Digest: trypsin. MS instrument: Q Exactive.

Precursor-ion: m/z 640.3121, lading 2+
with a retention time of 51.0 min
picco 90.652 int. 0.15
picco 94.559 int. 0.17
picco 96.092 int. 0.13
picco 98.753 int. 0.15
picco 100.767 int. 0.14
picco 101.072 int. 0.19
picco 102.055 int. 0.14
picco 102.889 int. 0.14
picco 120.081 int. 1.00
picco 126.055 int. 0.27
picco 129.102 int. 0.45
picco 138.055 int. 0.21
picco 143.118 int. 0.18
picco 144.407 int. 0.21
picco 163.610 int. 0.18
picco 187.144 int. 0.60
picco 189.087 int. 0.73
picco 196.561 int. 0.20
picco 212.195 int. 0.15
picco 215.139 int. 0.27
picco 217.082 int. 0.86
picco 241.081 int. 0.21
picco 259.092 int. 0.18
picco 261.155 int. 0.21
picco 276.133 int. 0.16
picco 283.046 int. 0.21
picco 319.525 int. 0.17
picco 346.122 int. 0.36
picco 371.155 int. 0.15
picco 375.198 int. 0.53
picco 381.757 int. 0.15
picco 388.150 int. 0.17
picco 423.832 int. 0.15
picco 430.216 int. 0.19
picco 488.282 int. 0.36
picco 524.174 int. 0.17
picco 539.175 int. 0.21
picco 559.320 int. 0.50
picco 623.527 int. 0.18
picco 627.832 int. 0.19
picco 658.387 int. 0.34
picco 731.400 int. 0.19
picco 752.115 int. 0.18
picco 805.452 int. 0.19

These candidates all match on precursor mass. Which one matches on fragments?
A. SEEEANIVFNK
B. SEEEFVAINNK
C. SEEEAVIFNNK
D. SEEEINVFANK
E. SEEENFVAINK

SEEEFVAINNK, option B.

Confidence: 99%
Peak assignments:
imm F 120.081
b2 217.082
a2 189.087
y3 375.198
y5 559.320
y1-H2O 129.102
b3 346.122
y4 488.282
y6 658.387
internal EE-H2O 241.081
y2 261.155
y7 805.452
internal EE 259.092
imm E 102.055